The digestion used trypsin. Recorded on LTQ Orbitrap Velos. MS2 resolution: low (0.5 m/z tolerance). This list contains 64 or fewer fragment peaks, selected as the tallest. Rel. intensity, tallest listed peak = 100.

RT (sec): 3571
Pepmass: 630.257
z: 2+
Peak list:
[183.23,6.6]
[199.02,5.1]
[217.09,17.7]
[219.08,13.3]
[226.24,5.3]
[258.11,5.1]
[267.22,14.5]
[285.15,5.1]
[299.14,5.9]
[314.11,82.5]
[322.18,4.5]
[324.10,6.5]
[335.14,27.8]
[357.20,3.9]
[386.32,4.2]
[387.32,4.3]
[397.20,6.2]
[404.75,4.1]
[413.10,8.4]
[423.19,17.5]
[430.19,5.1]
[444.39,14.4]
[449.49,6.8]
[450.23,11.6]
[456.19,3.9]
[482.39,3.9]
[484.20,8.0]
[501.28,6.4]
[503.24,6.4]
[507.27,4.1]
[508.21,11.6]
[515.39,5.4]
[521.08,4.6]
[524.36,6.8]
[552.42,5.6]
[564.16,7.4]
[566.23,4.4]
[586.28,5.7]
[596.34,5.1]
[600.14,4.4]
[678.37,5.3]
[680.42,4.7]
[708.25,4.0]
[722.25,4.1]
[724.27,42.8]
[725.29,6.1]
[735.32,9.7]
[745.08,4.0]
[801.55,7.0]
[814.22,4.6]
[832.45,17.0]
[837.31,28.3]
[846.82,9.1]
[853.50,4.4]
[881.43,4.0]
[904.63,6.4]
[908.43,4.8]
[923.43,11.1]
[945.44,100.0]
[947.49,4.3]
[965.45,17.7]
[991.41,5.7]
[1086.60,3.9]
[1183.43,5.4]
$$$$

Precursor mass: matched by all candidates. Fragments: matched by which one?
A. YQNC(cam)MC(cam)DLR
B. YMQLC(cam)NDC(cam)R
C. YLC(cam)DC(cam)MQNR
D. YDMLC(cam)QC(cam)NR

B - YMQLC(cam)NDC(cam)R. Number of matched b and y ions: 2 for A, 7 for B, 2 for C and 1 for D.

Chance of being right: 99%
What each peak is:
335.14  y2
450.23  y3
564.16  y4
724.27  y5
837.31  y6
965.45  y7
423.19  b3
947.49  y7-H2O
678.37  b5-H2O
908.43  b7-NH3
267.22  a2
508.21  a4
725.29  y5 M+1